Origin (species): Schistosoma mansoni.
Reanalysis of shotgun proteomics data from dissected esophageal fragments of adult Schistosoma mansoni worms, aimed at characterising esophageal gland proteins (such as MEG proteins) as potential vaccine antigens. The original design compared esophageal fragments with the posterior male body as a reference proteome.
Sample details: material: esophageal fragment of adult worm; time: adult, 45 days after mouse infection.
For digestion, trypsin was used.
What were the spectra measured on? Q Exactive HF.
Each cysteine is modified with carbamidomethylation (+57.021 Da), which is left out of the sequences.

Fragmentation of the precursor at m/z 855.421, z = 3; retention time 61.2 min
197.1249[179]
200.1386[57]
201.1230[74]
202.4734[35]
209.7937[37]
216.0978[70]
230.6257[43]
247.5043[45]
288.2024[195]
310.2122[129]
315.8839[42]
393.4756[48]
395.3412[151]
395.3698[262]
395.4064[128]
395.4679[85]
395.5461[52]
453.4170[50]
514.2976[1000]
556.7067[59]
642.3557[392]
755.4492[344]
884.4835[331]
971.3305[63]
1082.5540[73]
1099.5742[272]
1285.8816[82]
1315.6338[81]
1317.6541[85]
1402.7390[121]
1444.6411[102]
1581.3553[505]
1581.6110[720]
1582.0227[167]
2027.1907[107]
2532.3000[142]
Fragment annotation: 288.2024: y2 | 514.2976: y4 | 642.3557: y5 | 1099.5742: y9 | 201.1230: b2 | 1082.5540: y9-NH3 | 216.0978: int NT | 310.2122: int PVL
Candidate: VTPVLTDSAAFM(ox)SENTEIQPEIR
Conf.: 0.90
Formula: C110H178N28O40S; Calculated mass: 2563.2476 Da; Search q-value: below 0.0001; Neutral mass: 2563.241 Da; Residues the ladder does not order: V1-T2, P3-E14, N15-I18, P20-E21, I22-R23